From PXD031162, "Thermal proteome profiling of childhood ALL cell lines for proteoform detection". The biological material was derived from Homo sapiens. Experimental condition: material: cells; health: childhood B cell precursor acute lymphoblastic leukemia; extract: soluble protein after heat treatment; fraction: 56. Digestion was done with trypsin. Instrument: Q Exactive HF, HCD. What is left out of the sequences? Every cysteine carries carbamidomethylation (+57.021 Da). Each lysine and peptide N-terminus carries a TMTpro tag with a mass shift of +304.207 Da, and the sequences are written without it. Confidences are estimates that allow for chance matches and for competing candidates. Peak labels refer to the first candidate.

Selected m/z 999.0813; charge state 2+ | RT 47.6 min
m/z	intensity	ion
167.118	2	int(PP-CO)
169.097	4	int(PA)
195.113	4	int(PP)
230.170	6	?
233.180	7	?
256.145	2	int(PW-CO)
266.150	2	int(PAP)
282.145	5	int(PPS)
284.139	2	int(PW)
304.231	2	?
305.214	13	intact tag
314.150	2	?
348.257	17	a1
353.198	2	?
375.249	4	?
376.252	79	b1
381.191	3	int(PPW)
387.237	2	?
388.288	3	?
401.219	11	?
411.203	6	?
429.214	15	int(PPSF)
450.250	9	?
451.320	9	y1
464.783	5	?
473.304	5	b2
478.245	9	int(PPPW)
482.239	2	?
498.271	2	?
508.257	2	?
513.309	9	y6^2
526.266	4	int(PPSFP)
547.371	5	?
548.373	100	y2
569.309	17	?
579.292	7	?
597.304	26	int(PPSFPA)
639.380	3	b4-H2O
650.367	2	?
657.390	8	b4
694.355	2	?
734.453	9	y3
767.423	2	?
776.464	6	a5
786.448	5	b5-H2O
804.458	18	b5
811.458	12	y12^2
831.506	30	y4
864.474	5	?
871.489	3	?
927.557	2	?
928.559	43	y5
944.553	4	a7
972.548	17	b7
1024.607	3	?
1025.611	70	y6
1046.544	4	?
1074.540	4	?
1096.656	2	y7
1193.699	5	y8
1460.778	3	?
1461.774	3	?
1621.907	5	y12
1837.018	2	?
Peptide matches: {"APPSFPAPPPWPK": "99%"}
Modifications: only the fixed ones
Monoisotopic mass: 1996.1431 Da
Mass error: +2.5 ppm
Explained intensity: 81%
Bonds covered: 11 of 12
From protein: Fibrosin-1-like protein (FBRSL1, Q9HCM7)